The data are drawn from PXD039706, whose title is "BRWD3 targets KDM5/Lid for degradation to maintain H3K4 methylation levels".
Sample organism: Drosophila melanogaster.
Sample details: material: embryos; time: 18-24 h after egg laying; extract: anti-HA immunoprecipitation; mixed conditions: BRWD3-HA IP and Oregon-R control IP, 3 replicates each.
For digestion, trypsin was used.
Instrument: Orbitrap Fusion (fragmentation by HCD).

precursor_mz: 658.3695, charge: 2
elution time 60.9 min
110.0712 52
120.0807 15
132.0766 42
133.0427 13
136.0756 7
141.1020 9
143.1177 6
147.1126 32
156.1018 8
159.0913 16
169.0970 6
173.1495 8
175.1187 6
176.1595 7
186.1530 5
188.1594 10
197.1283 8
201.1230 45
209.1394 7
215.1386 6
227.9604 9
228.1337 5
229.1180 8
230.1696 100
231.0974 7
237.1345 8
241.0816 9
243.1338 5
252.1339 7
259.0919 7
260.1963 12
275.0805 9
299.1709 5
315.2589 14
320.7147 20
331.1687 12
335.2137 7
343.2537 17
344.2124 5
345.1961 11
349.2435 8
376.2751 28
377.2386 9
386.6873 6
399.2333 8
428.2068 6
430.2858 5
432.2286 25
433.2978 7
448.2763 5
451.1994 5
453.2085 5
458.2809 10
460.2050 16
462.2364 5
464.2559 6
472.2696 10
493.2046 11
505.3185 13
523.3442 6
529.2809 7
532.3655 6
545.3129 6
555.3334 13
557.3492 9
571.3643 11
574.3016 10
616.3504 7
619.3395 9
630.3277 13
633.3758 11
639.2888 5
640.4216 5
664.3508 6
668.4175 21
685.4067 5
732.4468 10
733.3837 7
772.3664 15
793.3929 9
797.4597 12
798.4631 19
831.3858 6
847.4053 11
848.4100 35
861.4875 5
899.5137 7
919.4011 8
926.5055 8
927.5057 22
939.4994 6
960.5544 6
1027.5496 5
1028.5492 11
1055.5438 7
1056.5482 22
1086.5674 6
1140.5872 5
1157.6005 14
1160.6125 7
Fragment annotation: 376.2751 -> y1 +K(+229.16), 523.3442 -> y2 +F, 939.4994 -> y6, 377.2386 -> b1 +(+229.16)-F, 448.2763 -> b2 +A, 664.3508 -> b4 +SE, 793.3929 -> b5 +E, 349.2435 -> a1, 120.0807 -> imm(F), 230.1696 -> whole tag
Putative peptide: (+229.16)-FASEEFK(+229.16)
Posterior probability: 90%
Next best: none found
Modifications: a TMT 6/10/11-plex tag on the N-terminus and a TMT 6/10/11-plex tag on K7
Formula: C56[13C]8H96N10[15N]2O17
Theoretical neutral mass: 1314.7225 Da
Mass error: +1.4 ppm
Share of listed intensity explained: 16%
Protein match: Ubiquitin-fold modifier 1 (Ufm1, A8DYH2)
Taxon: Drosophila melanogaster